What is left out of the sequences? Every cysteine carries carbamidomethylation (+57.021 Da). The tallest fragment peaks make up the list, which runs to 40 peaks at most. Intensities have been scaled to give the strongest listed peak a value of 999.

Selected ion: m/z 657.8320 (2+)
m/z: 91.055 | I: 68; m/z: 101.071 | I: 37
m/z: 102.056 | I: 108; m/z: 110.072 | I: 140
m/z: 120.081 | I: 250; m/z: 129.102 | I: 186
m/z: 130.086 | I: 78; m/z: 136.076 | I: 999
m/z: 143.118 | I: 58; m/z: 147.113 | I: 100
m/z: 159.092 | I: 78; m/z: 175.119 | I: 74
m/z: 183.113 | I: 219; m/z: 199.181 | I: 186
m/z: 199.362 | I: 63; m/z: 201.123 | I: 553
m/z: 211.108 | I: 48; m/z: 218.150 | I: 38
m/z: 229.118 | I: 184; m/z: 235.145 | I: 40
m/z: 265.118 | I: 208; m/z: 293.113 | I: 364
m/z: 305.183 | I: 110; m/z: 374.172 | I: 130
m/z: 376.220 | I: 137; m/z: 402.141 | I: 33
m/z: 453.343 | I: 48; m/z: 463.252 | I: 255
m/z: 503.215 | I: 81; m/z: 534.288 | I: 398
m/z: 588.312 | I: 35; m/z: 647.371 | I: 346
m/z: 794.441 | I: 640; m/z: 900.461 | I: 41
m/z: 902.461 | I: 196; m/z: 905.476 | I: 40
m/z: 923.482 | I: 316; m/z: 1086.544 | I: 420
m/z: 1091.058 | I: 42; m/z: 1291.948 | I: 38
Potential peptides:
1. EVYEFLASASAK [very strong]
Molecular formula: C60H91N13O20
Matched intensity: 81%
Bond coverage: 10 of 11
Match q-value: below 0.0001
From protein: Aconitate hydratase, mitochondrial (A0A3Q0KGR3)
Species: Schistosoma mansoni
Precursor neutral mass: 1313.649 Da
Stretches of unproven order: E1-V2
Assignments: a1 (102.056) | imm F (120.081) | y1-H2O (129.102) | y1-NH3 (130.086) | imm Y (136.076) | y1 (147.113) | a2 (201.123) | b2-H2O (211.108) | y2 (218.150) | b2 (229.118) | internal-YE-CO (265.118) | internal-YE (293.113) | y3 (305.183) | b3-H2O (374.172) | y4 (376.220) | y5 (463.252) | b4-H2O (503.215) | y6 (534.288) | y7 (647.371) | y8 (794.441) | y9-H2O (905.476) | y9 (923.482) | y10 (1086.544)

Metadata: Sampled organism(s): Schistosoma mansoni. Sample conditions: material: esophageal fragment; time: adult, 45 days after mouse infection. Proteolytic enzyme: trypsin.